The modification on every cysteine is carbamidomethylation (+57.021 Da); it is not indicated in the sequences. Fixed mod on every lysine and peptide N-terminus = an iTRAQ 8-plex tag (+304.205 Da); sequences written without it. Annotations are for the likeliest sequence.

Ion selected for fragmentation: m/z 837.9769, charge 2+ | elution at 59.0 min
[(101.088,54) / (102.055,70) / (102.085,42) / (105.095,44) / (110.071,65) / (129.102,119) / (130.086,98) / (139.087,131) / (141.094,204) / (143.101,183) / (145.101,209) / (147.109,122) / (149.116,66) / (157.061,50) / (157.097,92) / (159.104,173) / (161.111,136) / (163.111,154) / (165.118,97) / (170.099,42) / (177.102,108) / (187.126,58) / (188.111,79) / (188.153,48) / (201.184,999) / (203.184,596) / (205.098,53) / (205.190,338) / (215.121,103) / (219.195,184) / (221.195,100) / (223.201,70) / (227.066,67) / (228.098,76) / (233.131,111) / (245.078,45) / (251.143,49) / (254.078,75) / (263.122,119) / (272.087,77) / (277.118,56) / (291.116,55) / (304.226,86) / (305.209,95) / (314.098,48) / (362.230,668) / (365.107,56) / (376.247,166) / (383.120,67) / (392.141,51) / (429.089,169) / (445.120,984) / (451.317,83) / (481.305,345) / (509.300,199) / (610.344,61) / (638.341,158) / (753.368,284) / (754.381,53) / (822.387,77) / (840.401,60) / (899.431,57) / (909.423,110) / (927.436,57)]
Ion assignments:
y1: 451.317
b1: 362.230
b2: 509.300
b3: 638.341
b4: 753.368
b5: 840.401
b6: 927.436
b5-H2O: 822.387
b6-H2O: 909.423
a2: 481.305
a3: 610.344
a6: 899.431
FED internal: 392.141
E immonium: 102.055
intact tag: 305.209
b4 isotope: 754.381
Peptide matches:
1. GFEDSSALLK | 0.99
Elemental formula: C61[13C]14H123N17[15N]2O23
Calculated monoisotopic mass: 1673.9450 Da
Bond coverage: 7 of 9
Measured neutral mass: 1673.939 Da
Residues the ladder does not order: A7-L9

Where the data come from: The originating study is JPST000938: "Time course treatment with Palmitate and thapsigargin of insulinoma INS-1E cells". The sample under study is from Rattus rattus. Experimental condition: material: INS-1E insulinoma cells; strain: INS-1E. The enzyme used for digestion was trypsin. Fragmentation was carried out by HCD, with LTQ Orbitrap Velos as the instrument.